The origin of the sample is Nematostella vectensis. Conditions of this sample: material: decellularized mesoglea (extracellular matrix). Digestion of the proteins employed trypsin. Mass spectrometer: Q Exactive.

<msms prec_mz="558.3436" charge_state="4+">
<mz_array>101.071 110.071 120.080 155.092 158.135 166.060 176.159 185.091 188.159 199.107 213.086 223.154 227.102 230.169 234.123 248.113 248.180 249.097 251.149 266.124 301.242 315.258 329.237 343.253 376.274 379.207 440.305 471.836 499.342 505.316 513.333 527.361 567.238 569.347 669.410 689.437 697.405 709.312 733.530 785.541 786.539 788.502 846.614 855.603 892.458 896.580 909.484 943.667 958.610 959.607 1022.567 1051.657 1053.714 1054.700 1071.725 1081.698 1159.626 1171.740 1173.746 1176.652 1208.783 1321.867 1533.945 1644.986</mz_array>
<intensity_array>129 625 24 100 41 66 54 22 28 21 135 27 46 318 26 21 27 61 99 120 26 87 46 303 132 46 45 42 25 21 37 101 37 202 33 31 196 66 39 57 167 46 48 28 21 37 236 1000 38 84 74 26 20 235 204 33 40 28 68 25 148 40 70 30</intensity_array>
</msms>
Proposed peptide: [TMT6plex]-LPEQPDIHQPLK[TMT6plex]K[TMT6plex]
How sure: confident
Modifications: a TMT 6/10/11-plex tag on the N-terminus, a TMT 6/10/11-plex tag on K12 and a TMT 6/10/11-plex tag on K13
Elemental formula: C94[13C]12H175N22[15N]3O26
Explained intensity: 76%
Backbone bonds with an ion: 11 of 12
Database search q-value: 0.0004
Source protein: FAS1 domain-containing protein (NEMVEDRAFT_v1g238669, A7RJ38)
Species: Nematostella vectensis
Neutral mass: 2229.345 Da
Fragment assignments: 943.667 (y4), 110.071 (imm H), 230.169 (cleaved tag), 343.253 (b1), 909.484 (b6), 1054.700 (y5-NH3), 1071.725 (y5), 569.347 (b3), 697.405 (b4), 1208.783 (y6), 213.086 (int(PD)), 376.274 (y1), 101.071 (imm Q), 266.124 (int(HQ)), 251.149 (int(IH)), 315.258 (a1), 1022.567 (b7), 1533.945 (y9), 846.614 (y3), 227.102 (int(PE)), 379.207 (int(IHQ)), 440.305 (b2), 1159.626 (b8), 1321.867 (y7), 733.530 (y2), 567.238 (int(PEQPD)), 669.410 (a4), 1644.986 (y10-NH3), 223.154 (int(IH-CO)), 185.091 (int(PD-CO)), 199.107 (int(PE-CO)), 892.458 (b6-NH3)